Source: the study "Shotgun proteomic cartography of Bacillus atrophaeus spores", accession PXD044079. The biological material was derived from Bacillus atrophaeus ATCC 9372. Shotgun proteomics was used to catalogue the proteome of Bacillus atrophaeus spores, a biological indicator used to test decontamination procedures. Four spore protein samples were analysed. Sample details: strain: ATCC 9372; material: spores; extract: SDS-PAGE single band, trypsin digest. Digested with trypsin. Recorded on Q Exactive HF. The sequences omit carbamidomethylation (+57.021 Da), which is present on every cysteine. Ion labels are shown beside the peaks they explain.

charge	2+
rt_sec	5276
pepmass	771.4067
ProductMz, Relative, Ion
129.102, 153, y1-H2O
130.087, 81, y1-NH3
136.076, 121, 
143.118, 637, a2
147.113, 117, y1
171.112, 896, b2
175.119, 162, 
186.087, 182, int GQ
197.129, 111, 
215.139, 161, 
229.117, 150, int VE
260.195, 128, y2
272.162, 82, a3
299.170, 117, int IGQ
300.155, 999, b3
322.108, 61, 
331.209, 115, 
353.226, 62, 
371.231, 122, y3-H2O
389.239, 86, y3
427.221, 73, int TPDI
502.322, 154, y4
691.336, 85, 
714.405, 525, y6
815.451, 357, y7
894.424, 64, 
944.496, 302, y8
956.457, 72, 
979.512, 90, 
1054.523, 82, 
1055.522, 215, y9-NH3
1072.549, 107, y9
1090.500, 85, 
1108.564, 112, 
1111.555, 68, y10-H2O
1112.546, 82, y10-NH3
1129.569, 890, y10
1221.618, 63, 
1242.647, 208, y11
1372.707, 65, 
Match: AVEIGQETPDIELK 0.99
Modified residues: none; Monoisotopic mass: 1540.7985 Da; Precursor mass error: +0.3 ppm; Share of listed intensity explained: 82%; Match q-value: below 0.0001; Measured neutral mass: 1540.799 Da; Order not shown by the fragments: A1-V2, P9-D10